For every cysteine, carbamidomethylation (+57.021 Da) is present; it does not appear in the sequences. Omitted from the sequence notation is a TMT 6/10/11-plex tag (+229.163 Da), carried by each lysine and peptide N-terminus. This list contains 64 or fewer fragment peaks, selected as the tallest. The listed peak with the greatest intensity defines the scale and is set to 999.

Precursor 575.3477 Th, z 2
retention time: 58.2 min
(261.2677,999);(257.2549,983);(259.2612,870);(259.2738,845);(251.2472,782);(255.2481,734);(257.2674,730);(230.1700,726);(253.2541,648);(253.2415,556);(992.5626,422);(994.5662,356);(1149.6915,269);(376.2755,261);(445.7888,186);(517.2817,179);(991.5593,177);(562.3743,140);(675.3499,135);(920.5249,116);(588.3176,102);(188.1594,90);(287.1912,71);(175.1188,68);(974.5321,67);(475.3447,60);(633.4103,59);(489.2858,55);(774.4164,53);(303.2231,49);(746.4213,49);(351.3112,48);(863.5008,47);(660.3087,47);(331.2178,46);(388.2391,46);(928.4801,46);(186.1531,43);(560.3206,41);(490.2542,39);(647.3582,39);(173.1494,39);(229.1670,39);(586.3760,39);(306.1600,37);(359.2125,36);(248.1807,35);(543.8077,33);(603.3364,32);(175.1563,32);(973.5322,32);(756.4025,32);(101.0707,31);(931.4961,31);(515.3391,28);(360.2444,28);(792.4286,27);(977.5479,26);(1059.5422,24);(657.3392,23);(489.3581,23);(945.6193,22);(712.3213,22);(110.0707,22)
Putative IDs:
1. GTEASVK: 0.90
Chemical formula: C44[13C]8H90N10[15N]2O16
Calculated mass: 1148.6807 Da
Precursor error: +0.1 ppm
Bond coverage: 6 of 6
Protein match: Eukaryotic translation initiation factor 2A (MGAL_10B076953, A0A8B6EZ91)
Precursor neutral mass: 1148.681 Da
Residues the ladder does not order: none
Fragment assignments: intact tag at 230.17, b1 at 287.19, a2 at 360.24, y1 at 376.28, b2 at 388.24, y2 at 475.34, a3 at 489.29, b3 at 517.28, a4 at 560.32, y3 at 562.37, b4 at 588.32, y4 at 633.41, a5 at 647.36, b5-H2O at 657.34, b5 at 675.35, a6 at 746.42, b6-H2O at 756.40, b6 at 774.42, y6 at 863.50, p at 1149.69

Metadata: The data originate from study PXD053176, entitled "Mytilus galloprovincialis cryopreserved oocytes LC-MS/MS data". Sample: Mytilus galloprovincialis. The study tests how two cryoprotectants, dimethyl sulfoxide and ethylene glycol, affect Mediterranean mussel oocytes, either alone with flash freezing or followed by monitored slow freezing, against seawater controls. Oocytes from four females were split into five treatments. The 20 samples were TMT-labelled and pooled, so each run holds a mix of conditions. The sample: material: oocytes; multiplexed conditions: seawater control, DMSO 1.5 M, ethylene glycol 1.5 M, each cryoprotectant with flash freezing or monitored slow freezing; fraction: 3. The peptides come from proteins digested with trypsin. Data acquired on LTQ Orbitrap Elite.